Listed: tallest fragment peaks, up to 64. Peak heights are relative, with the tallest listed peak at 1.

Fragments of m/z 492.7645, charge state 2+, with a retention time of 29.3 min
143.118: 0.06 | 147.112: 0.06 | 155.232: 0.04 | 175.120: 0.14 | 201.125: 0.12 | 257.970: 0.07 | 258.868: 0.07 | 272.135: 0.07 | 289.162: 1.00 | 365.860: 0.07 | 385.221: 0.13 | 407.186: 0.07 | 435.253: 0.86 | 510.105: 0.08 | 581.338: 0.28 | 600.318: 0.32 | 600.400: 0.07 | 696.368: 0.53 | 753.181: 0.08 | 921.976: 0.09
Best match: DLRPVDNR
Est. probability: 99%
Competing matches: none
Molecular formula: C40H69N15O14; Backbone bonds with an ion: 5 of 7; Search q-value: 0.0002; Neutral mass: 983.514 Da; Order not fixed by the main ion series: L2-R3, P4-V5
Ions assigned:
y2	289.162
y7(2+)	435.253
b6	696.368
y5	600.318
b5	581.338
y1	175.120
b3	385.221
a2	201.125
y2-17	272.135

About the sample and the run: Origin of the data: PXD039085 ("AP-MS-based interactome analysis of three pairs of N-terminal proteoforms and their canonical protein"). The material is from Homo sapiens. The study asks whether N-terminal proteoforms (truncated or extended protein variants from the same gene) have interaction partners different from their canonical proteins. FLAG-tagged canonical (full-length) or N-terminal proteoform baits, or an eDHFR-FLAG control, were expressed in HEK293T cells and pulled down with anti-FLAG (AP-MS). This validated Virotrap interactome differences for three bait pairs (MAVS, PAIP1, EIF4A1). Experimental condition: strain: HEK293T; material: cells (anti-FLAG pull-down from lysate); treatment: bait EIF4A1-FLAG canonical (full-length). Digestion: trypsin. Acquired on Q Exactive HF with HCD.